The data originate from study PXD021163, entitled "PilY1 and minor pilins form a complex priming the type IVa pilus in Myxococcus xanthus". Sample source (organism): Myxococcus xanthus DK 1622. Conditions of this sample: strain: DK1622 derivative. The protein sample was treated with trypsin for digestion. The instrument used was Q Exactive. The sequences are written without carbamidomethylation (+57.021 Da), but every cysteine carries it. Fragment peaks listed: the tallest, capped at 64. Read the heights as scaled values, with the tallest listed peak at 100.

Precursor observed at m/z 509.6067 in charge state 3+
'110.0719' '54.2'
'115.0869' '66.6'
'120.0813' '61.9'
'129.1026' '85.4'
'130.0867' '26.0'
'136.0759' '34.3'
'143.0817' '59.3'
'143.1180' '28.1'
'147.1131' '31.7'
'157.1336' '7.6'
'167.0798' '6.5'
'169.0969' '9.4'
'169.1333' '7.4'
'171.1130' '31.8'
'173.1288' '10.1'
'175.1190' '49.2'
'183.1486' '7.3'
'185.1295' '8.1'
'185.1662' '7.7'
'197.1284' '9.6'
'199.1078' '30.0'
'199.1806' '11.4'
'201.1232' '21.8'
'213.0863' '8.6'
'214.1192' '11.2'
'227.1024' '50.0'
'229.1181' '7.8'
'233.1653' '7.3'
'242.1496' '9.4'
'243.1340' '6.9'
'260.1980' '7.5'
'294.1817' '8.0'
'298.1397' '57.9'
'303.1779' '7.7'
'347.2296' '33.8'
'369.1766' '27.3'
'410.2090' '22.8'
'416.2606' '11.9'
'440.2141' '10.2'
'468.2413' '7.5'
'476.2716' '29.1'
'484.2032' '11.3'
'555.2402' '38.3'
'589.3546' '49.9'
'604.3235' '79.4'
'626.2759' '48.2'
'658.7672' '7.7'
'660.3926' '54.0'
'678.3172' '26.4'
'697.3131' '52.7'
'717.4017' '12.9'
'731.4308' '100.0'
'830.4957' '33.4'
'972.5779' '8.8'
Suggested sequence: AAADPEAAVAALESLK [0.99]
Chemical formula: C66H111N17O24
Monoisotopic mass: 1525.7988 Da
Bond coverage: 12 of 15
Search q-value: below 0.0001
Protein: histidine kinase (MXAN_0712, Q1DEE3)
Organism: Myxococcus xanthus
Observed mass: 1525.798 Da
Stretches of unproven order: D4-E6
Peak annotations:
* 147.1131 = y1 +K
* 260.1980 = y2 +L
* 347.2296 = y3 +S
* 476.2716 = y4 +E
* 589.3546 = y5 +L
* 660.3926 = y6 +A
* 731.4308 = y7 +A
* 830.4957 = y8 +V
* 972.5779 = y10 +AA
* 143.0817 = b2 +AA
* 214.1192 = b3 +A
* 555.2402 = b6 +DPE
* 626.2759 = b7 +A
* 697.3131 = b8 +A
* 129.1026 = y1-H2O
* 130.0867 = y1-NH3
* 115.0869 = a2
* 143.1180 = internal-AV-CO
* 157.1336 = internal-AL-CO
* 171.1130 = internal-AV
* 173.1288 = internal-SL-CO
* 185.1295 = internal-AL
* 199.1078 = internal-PE-CO
* 201.1232 = internal-SL
* 213.0863 = internal-DP
* 227.1024 = internal-PE
* 242.1496 = internal-AAV
* 243.1340 = internal-LE
* 298.1397 = internal-PEA
* 369.1766 = internal-PEAA